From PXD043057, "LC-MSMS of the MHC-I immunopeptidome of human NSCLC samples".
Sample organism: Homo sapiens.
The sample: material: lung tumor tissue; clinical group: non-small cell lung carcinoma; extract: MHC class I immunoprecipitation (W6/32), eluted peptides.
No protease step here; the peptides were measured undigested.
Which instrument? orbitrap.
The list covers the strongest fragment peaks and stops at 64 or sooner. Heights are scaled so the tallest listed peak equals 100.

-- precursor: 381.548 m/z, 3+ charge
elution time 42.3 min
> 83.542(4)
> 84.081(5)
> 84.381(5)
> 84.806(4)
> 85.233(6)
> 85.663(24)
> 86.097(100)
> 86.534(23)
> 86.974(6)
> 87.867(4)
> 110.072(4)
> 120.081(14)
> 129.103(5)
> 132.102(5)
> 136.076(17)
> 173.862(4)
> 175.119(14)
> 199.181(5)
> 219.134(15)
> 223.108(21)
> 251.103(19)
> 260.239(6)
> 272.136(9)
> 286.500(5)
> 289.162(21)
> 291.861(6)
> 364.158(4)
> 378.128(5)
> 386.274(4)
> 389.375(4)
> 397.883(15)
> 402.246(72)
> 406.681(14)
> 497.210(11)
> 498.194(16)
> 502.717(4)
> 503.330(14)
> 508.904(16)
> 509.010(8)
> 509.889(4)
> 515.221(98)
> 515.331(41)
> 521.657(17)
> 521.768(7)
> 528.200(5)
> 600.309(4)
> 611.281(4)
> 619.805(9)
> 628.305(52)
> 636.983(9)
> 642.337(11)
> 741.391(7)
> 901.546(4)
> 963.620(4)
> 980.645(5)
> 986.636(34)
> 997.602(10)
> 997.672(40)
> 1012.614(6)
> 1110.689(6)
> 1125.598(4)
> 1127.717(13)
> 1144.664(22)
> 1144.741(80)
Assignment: QRDDILINR (almost certain)
Molecular formula: C47H83N17O16 | Explained intensity: 43% | From protein: U3 small nucleolar RNA-associated protein 15 homolog (UTP15, Q8TED0) | Protein positions: 347-355 | Species: Homo sapiens | Residues the ladder does not order: Q1-D4
Annotated peaks: {"86.097": "Imm-L/I", "175.119": "y1", "272.136": "y2-17", "289.162": "y2", "402.246": "y3", "497.210": "b4-18", "498.194": "b4-17", "515.221": "b4", "515.331": "y4", "600.309": "a5", "611.281": "b5-17", "628.305": "b5", "741.391": "b6"}